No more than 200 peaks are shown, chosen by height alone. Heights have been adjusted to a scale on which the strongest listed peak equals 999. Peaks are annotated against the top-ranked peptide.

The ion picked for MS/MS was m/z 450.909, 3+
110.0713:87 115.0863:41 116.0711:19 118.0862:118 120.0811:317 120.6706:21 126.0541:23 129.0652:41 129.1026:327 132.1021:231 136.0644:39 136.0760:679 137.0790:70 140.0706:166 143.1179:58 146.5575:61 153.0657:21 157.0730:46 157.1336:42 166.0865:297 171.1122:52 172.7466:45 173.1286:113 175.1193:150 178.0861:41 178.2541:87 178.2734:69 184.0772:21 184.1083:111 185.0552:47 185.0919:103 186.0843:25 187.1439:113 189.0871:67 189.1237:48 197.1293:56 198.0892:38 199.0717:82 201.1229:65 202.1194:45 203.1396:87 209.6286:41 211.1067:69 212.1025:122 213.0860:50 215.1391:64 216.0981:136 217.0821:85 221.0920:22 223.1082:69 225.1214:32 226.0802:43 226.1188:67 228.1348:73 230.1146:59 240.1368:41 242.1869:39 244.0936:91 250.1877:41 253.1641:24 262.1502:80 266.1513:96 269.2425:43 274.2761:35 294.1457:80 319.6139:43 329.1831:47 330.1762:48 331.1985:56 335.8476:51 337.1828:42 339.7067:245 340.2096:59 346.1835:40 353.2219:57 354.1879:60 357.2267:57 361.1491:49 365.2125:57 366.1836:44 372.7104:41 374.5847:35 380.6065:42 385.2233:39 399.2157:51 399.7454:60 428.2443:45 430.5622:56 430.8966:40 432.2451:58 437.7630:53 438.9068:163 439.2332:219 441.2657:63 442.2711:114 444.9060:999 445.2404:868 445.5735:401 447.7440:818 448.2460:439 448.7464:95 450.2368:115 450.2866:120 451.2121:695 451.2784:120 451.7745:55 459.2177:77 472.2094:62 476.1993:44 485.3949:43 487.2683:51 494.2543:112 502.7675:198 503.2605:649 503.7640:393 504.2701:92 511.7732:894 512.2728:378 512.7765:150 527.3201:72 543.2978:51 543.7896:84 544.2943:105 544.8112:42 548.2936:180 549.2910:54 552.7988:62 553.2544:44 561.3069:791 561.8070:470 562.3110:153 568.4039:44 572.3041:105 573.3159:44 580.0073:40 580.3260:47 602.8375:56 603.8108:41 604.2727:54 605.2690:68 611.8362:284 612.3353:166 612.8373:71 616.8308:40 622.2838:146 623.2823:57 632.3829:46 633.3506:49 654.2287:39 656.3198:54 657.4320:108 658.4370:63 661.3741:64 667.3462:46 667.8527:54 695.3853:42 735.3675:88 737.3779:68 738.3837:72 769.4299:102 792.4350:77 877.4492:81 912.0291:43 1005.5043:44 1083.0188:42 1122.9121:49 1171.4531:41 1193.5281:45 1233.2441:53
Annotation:
mz,ion
175.1193,y1
262.1502,y2
209.6286,y3^2+
339.7067,y5^2+
447.7440,y7^2+
511.7732,y8^2+
561.3069,y9^2+
611.8362,y10^2+
230.1146,b2
329.1831,b3
548.2936,y4-NH3
661.3741,y5-NH3
877.4492,y7-NH3
1005.5043,y8-NH3
502.7675,y8-H2O^2+
503.2605,y8-NH3^2+
552.7988,y9-NH3^2+
212.1025,b2-H2O
213.0860,b2-NH3
439.2332,b4-H2O
202.1194,a2
444.9060,parent-H2O^3+
173.1286,int(TV-CO)
189.0871,int(SE-CO)
198.0892,int(QS-H2O)
199.0717,int(SE-H2O)
201.1229,int(TV)
216.0981,int(QS)
217.0821,int(SE)
228.1348,int(VQ)
120.0811,immonium F
340.2096,y5^2+ iso1
445.2404,parent-H2O^3+ iso1
445.5735,parent-H2O^3+ iso2
448.2460,y7^2+ iso1
448.7464,y7^2+ iso2
503.7640,y8-NH3^2+ iso1
504.2701,y8-NH3^2+ iso2
512.2728,y8^2+ iso1
512.7765,y8^2+ iso2
561.8070,y9^2+ iso1
562.3110,y9^2+ iso2
612.3353,y10^2+ iso1
612.8373,y10^2+ iso2
Call: QTVQSELFRSR
Certainty: 99%
PTMs: none | Intensity explained: 53% | From protein: Trafficking protein particle complex subunit 1 (TRAPPC1, Q9Y5R8) | Position in protein: 119-129 | Order not shown by the fragments: S5-E6, L7-F8

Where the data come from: The sample comes from Homo sapiens. Sample details: clinical group: acute myeloid leukemia; extract: HLA-bound peptides (immunoprecipitation). The peptides were not produced by a protease digestion step. The fragments were produced by HCD.